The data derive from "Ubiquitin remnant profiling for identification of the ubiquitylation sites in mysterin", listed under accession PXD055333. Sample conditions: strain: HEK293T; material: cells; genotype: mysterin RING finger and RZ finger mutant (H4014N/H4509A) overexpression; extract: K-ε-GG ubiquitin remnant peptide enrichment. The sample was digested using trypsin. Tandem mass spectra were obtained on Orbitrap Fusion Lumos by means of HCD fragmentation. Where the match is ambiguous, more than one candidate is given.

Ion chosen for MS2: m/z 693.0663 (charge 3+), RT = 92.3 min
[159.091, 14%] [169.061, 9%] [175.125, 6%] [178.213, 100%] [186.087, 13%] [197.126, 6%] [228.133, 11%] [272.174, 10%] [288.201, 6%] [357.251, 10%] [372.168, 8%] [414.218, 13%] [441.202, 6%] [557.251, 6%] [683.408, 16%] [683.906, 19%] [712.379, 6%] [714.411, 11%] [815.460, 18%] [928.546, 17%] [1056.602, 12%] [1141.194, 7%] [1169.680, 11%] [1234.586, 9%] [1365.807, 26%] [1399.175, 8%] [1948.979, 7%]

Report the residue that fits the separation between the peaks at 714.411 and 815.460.
Delta = 101.049; match: threonine (T) (residue mass 101.048).

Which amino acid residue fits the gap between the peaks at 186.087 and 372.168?
Gap: 186.081 | Match: tryptophan (W) | Residue mass: 186.079

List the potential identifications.
GQWINLPVLQLTK[+114.0429]DPLK 99%

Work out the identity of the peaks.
[(159.091, "imm W"), (169.061, "b2-NH3"), (186.087, "b2"), (228.133, "int(IN)"), (357.251, "y3"), (372.168, "b3"), (683.408, "y11++"), (683.906, "y11++ isotope"), (712.379, "b6"), (714.411, "y5"), (815.460, "y6"), (928.546, "y7"), (1056.602, "y8"), (1169.680, "y9"), (1365.807, "y11")]

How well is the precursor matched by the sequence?
Calc. m/z 693.0650, error +1.9 ppm.

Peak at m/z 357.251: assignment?
m/z 357.251 represents y3, namely the last 3 residues (PLK), charge 1+.

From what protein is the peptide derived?
Aladin (AAAS, Q9NRG9), residues 40 to 56.